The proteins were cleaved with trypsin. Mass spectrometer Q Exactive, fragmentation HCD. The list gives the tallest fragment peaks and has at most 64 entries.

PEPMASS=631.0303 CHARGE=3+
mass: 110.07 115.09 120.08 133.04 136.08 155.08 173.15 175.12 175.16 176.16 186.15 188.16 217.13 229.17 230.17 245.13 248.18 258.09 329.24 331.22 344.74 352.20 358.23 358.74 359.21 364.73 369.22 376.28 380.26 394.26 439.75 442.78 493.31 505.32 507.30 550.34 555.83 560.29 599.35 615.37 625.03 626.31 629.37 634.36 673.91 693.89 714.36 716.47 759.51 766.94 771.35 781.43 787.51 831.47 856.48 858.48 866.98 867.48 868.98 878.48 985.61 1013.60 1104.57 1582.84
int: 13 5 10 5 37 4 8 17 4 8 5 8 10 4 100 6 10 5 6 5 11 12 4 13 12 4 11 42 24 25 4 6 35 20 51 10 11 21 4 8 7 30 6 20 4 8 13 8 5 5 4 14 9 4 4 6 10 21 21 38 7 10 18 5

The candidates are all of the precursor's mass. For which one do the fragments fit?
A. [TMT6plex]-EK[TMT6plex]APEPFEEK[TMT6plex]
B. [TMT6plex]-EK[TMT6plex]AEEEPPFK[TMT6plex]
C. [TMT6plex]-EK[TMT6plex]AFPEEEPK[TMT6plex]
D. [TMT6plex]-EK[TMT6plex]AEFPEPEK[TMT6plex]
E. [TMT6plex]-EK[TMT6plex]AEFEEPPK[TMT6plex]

Answer: A ([TMT6plex]-EK[TMT6plex]APEPFEEK[TMT6plex]).

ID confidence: 99%
Ion assignments:
m/z 376.28: y1
m/z 505.32: y2
m/z 634.36: y3
m/z 781.43: y4
m/z 878.48: y5
m/z 439.75: y5++
m/z 1104.57: y7
m/z 766.94: y9++
m/z 359.21: b1
m/z 716.47: b2
m/z 358.74: b2++
m/z 787.51: b3
m/z 394.26: b3++
m/z 442.78: b4++
m/z 1013.60: b5
m/z 507.30: b5++
m/z 555.83: b6++
m/z 629.37: b7++
m/z 693.89: b8++
m/z 331.22: a1
m/z 759.51: a3
m/z 985.61: a5
m/z 625.03: prec-H2O+++
m/z 120.08: imm F
m/z 230.17: tag ion